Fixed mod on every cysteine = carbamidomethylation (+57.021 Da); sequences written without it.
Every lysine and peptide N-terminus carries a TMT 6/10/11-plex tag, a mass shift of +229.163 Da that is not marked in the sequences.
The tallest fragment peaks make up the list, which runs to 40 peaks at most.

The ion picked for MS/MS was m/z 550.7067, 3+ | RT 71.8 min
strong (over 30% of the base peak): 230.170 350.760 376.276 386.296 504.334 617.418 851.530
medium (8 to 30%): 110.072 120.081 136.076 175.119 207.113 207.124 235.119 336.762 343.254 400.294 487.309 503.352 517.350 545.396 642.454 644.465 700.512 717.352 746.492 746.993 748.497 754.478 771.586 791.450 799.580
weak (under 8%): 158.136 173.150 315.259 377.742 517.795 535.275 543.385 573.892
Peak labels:
376.276 → y1 +K
504.334 → y2 +Q
617.418 → y3 +L
754.478 → y4 +H
377.742 → y4(2+)
851.530 → y5 +P
343.254 → b1 +L
700.512 → b2 +K
350.760 → b2(2+)
799.580 → b3 +V
400.294 → b3(2+)
517.350 → b5(2+) +PH
573.892 → b6(2+) +L
487.309 → y2-NH3
315.259 → a1
771.586 → a3
207.124 → int PH-CO
235.119 → int PH
110.072 → Imm-H
230.170 → whole tag
Call: LKVPHLQK
Chance of being right: 99%
Precursor error: +1.3 ppm
Bonds covered: 7 of 7
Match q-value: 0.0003
Protein: Titin (Ttn, A2ASS6)
Residues: 19452-19459
Protein's organism: Mus musculus
Stretches of unproven order: none

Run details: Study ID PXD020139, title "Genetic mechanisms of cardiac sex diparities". Species sampled: Mus musculus. The sample: material: heart; mixed conditions: sexes and strains or genotypes in one TMT set; fraction: 3. Digestion enzyme: trypsin. Mass spectrometer Q Exactive HF, fragmentation HCD.